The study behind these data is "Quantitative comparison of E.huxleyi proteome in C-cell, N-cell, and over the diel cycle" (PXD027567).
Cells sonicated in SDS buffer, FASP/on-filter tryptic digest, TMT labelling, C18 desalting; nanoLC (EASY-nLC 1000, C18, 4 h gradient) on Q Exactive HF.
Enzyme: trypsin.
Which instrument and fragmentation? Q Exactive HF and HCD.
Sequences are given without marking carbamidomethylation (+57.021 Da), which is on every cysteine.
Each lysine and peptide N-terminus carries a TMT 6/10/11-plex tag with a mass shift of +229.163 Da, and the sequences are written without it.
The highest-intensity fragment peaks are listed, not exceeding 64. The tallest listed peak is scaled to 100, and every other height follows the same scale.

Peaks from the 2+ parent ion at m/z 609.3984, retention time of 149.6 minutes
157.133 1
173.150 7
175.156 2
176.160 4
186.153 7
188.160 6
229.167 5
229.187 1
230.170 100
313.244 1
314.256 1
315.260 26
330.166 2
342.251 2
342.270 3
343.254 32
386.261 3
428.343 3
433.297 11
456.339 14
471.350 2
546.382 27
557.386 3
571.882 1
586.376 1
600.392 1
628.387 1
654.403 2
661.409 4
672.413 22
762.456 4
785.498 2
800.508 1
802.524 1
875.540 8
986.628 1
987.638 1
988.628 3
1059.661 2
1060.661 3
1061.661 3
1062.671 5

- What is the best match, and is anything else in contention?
  ILTDLKG (prob. 0.99)

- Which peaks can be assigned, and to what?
  230.170 (whole tag), 315.260 (a1), 330.166 (internal-LTD), 343.254 (b1), 428.343 (a2), 433.297 (y2), 456.339 (b2), 471.350 (internal-LK), 546.382 (y3), 557.386 (b3), 571.882 (b6++), 586.376 (internal-DLK), 600.392 (precursor-H2O++), 654.403 (b4-H2O), 661.409 (y4), 672.413 (b4), 762.456 (y5), 785.498 (b5), 875.540 (y6)

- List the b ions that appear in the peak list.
  b1, b2, b3, b4, b5 and b6.

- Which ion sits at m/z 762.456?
  m/z 762.456: y5, the last 5 residues (TDLKG), charge 1+.

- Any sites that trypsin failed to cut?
  1 skipped, after K6.